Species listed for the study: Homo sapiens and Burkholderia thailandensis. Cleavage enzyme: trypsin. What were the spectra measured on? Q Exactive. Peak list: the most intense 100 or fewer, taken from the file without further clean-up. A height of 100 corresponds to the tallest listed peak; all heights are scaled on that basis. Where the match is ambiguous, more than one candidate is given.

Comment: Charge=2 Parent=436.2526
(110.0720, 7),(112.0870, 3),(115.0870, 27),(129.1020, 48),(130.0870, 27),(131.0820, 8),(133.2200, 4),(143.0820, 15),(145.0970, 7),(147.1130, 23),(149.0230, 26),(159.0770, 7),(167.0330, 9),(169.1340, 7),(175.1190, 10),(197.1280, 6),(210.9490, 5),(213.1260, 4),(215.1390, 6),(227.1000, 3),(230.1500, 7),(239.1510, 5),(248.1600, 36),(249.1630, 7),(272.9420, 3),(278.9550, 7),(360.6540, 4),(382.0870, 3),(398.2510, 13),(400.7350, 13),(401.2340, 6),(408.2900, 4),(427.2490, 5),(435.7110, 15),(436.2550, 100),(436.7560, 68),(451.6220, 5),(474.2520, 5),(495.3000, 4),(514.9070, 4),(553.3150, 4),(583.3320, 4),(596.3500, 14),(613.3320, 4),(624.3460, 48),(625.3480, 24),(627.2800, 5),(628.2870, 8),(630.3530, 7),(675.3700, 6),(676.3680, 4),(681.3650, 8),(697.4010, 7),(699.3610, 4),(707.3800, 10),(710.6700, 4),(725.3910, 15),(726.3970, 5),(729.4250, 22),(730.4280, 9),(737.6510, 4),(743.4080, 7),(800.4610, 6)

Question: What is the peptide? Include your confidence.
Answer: AAVRPETK [almost certain]

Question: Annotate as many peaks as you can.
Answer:
imm. R-NH3: 112.0870
a2: 115.0870
y1-H2O: 129.1020
y1-NH3: 130.0870
b2: 143.0820
y1: 147.1130
int(PE): 227.1000
y2-H2O: 230.1500
b5-H2O++: 239.1510
y2: 248.1600
y2 iso1: 249.1630
b4: 398.2510
y7++: 400.7350
y7++ iso1: 401.2340
precursor-H2O++: 427.2490
precursor++: 436.2550
precursor++ iso1: 436.7560
y4: 474.2520
b5: 495.3000
a6: 596.3500
y5-NH3: 613.3320
b6: 624.3460
b6 iso1: 625.3480
y5: 630.3530
a7: 697.4010
b7-H2O: 707.3800
b7: 725.3910
b7 iso1: 726.3970
y6: 729.4250
y6 iso1: 730.4280
y7: 800.4610